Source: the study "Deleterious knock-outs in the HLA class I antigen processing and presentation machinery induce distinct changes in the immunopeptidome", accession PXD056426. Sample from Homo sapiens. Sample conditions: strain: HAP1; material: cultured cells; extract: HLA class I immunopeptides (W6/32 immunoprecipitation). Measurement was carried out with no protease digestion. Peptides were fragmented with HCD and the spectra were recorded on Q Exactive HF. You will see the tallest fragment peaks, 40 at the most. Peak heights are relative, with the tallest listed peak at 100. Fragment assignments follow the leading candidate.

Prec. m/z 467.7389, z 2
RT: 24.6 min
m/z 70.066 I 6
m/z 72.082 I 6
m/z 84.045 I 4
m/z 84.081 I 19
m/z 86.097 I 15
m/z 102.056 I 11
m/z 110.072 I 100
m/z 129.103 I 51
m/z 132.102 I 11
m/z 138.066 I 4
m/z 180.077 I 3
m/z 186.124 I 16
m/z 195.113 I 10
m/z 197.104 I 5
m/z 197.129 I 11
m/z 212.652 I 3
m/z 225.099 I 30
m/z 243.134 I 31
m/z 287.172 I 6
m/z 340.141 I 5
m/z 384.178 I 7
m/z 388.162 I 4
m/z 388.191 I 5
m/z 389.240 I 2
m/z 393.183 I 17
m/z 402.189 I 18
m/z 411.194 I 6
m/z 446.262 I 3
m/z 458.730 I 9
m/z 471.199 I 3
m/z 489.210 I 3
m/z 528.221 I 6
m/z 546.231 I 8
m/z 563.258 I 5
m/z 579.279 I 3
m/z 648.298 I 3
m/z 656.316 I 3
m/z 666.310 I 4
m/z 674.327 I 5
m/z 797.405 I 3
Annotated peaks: 84.05 = imm(E-H2O); 84.08 = imm(K-NH3); 86.10 = imm(L/I); 102.06 = imm(E); 110.07 = imm(H); 132.10 = y1; 186.12 = GK internal; 197.10 = a2; 225.10 = b2; 243.13 = y2-H2O; 287.17 = TGK internal; 388.16 = b3; 389.24 = y3; 393.18 = b7-H2O++; 402.19 = b7++; 446.26 = y4; 458.73 = prec-H2O++; 471.20 = b4-H2O; 489.21 = b4; 528.22 = b5-H2O; 546.23 = b5; 656.32 = b6-H2O; 674.33 = b6; 797.41 = y7
Likeliest peptide: HSYTGKEL (confidence 0.99)
Modified residues: none
Error: +8.2 ppm
Share of listed intensity explained: 72%
Bonds covered: 7 of 7
Protein: DENN domain-containing protein 2C (DENND2C, Q68D51)
Taxon: Homo sapiens